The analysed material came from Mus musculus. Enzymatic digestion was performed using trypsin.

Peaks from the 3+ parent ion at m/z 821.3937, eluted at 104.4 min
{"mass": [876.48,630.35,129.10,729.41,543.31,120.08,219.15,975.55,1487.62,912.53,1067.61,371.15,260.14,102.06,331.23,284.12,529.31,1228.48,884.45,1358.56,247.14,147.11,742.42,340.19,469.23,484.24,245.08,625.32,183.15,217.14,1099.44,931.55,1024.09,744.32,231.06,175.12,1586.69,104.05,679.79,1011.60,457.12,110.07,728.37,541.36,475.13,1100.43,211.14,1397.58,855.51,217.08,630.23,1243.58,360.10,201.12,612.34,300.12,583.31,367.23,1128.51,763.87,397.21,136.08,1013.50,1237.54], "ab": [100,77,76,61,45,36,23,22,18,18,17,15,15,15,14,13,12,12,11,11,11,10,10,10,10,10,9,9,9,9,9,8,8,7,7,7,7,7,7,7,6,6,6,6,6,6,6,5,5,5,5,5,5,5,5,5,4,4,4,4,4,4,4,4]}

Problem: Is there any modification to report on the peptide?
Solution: No modification to report.

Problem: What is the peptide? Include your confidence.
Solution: MKPIEEGVEDDDEVFVSPDALK
P(correct): 99%
Not ruled out: -

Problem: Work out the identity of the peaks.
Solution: 876.48 [y8+], 630.35 [y6+], 129.10 [y1-H2O+], 729.41 [y7+], 543.31 [y5+], 120.08 [F immonium], 219.15 [int VF-CO], 975.55 [y9+], 1487.62 [b13+], 371.15 [int SPDA], 260.14 [b2+], 102.06 [E immonium], 331.23 [y3+], 284.12 [int PDA], 884.45 [b8+], 1358.56 [b12+], 247.14 [int VF], 147.11 [y1+], 340.19 [int PIE], 469.23 [int PIEE], 245.08 [int ED], 625.32 [int PIEEGV], 183.15 [int PI-CO], 744.32 [b13++], 231.06 [int DD], 1586.69 [b14+], 104.05 [M immonium], 679.79 [b12++], 728.37 [b6+], 475.13 [int EDDD], 211.14 [int PI], 360.10 [int EDD], 612.34 [y6-H2O+], 300.12 [int SPD], 1128.51 [b10+], 1013.50 [b9+]
Probable co-eluting peptide: ESLSGQAAARPLVATVGLNVPASVR [z=3] - 175.12 [y1+], 217.08 [b2+], 529.31 [y5+], 742.42 [y7+], 912.53 [y9+], 1011.60 [y10+]